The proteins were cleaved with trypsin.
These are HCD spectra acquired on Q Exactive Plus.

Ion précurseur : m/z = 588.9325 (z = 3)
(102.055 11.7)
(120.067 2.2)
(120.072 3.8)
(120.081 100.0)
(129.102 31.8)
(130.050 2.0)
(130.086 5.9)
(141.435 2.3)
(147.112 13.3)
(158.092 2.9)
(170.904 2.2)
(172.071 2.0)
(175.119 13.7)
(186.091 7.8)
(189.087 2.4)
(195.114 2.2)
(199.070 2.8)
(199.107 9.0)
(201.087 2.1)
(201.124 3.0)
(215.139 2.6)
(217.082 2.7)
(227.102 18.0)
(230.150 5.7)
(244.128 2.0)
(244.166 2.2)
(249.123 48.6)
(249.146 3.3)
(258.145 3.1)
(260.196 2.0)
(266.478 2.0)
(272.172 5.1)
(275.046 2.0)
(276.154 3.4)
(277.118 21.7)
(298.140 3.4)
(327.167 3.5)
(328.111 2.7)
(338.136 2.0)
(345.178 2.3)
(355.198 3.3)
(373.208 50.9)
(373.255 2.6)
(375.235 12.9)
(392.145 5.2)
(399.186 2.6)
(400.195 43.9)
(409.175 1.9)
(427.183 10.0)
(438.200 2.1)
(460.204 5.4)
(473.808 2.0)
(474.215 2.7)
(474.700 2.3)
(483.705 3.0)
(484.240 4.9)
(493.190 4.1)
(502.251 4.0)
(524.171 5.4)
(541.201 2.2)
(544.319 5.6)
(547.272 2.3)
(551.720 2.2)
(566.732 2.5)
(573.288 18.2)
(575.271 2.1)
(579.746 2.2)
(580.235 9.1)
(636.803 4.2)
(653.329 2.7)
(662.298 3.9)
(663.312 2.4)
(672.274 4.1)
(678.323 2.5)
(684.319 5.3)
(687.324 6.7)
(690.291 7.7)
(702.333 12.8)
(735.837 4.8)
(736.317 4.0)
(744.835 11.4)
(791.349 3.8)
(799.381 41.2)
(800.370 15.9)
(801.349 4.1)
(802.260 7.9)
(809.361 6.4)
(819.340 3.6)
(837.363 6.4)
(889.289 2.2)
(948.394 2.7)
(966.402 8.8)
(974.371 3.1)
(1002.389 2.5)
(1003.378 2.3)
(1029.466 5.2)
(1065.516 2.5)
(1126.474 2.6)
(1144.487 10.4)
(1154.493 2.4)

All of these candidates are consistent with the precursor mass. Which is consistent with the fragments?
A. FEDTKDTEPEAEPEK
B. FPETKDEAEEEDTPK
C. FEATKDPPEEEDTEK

A

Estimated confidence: very strong
Labelled peaks:
147.112 y1
276.154 y2
373.208 y3
502.251 y4
573.288 y5
702.333 y6
799.381 y7
400.195 y7^2
1029.466 y9
1144.487 y10
636.803 y11^2
687.324 y12^2
744.835 y13^2
809.361 y14^2
277.118 b2
392.145 b3
493.190 b4
736.317 b6
837.363 b7
966.402 b8
483.705 b8^2
129.102 y1-H2O
130.086 y1-NH3
258.145 y2-H2O
355.198 y3-H2O
484.240 y4-H2O
684.319 y6-H2O
1126.474 y10-H2O
678.323 y12-H2O^2
735.837 y13-H2O^2
819.340 b7-H2O
948.394 b8-H2O
474.700 b8-H2O^2
249.123 a2
189.087 DT-CO internal
199.070 DT-H2O internal
199.107 EP-CO internal
201.087 EA internal
217.082 DT internal
227.102 EP internal
230.150 TK internal
244.128 KD internal
298.140 PEA internal
327.167 DTK-H2O internal
345.178 DTK internal
427.183 EPEA internal
460.204 DTKD internal
474.215 EDTK internal
102.055 Imm-E
120.081 Imm-F